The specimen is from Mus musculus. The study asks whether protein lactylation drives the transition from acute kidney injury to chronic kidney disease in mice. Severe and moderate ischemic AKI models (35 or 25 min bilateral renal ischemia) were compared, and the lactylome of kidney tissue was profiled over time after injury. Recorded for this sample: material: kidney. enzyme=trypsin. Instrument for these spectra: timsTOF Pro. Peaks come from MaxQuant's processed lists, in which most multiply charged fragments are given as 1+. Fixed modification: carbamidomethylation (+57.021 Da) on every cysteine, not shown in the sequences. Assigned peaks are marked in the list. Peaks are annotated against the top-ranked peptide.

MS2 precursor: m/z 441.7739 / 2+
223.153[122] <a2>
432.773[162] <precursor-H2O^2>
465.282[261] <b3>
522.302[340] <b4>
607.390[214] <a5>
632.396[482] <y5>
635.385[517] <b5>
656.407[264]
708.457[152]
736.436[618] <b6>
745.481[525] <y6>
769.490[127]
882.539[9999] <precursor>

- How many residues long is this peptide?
  The peptide has 7 residues.

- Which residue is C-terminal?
  Lysine, written K.

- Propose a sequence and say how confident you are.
  HIK[+86.0368]GITK, 0.90

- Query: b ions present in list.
  b3, b4, b5 and b6.

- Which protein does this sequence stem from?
  Alpha-aminoadipic semialdehyde synthase, mitochondrial (Aass, Q99K67), residues 46 to 52.

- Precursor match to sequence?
  With a calculated m/z of 441.7740, the error comes to -0.2 ppm.